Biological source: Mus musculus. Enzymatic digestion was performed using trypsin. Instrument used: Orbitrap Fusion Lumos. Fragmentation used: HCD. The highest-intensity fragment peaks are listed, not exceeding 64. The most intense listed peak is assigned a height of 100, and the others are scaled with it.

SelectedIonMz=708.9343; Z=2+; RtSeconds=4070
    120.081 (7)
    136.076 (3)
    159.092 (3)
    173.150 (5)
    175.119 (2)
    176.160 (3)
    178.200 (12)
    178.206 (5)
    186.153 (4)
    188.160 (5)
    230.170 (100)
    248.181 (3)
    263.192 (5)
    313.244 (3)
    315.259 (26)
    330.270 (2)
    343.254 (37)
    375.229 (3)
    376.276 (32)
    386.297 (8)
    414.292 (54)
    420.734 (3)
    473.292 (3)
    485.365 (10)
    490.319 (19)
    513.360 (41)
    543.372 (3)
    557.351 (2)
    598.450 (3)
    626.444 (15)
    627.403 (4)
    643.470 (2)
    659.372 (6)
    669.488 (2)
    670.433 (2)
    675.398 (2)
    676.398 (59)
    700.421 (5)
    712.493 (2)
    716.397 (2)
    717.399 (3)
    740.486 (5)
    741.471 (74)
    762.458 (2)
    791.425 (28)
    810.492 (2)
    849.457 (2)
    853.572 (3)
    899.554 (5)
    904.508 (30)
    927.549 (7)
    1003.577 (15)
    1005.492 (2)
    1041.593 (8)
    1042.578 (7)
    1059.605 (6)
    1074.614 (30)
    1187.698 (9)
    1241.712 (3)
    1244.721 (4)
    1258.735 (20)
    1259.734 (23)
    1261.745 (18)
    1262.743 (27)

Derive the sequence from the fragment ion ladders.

Taking the precursor at m/z 708.9343 with its charge of 2+, we get a neutral mass of 1415.854 Da.

y ladder as read from the C-terminus, with water plus a proton (19.018) as the base:
y1 376.276: +357.258 = K(+229.16)
y2 490.319: +114.043 = N
y3 676.398: +186.079 = W
y4 791.425: +115.027 = D
y5 904.508: +113.083 = L/I
y6 1003.577: +99.069 = V
y7 1074.614: +71.037 = A
From the final y ion to the whole peptide (MH+): 342.25 = L/I with the terminal +229.16

b ladder as read from the N-terminus, with a proton (1.007) as the base:
b1 343.254: +342.247 = L/I with the terminal +229.16
b2 414.292: +71.038 = A
b3 513.360: +99.068 = V
b4 626.444: +113.084 = L/I
b5 741.471: +115.027 = D
b6 927.549: +186.078 = W
b7 1041.593: +114.044 = N
Interval from the last b ion to the full peptide (MH+ less H2O): 357.26 = K(+229.16)

With a calculated mass of 1415.854 Da, [TMT6plex]-LAVLDWNK[TMT6plex] is the matched peptide. Telling L from I takes more than these masses.

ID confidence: 99%
Fragment annotation: 159.092 (immonium W), 230.170 (cleaved tag), 315.259 (a1), 343.254 (b1), 376.276 (y1), 386.297 (a2), 414.292 (b2), 473.292 (y2-NH3), 485.365 (a3), 490.319 (y2), 513.360 (b3), 598.450 (a4), 626.444 (b4), 659.372 (y3-NH3), 676.398 (y3), 700.421 (precursor-NH3++), 741.471 (b5), 791.425 (y4), 899.554 (a6), 904.508 (y5), 927.549 (b6), 1003.577 (y6), 1041.593 (b7), 1074.614 (y7)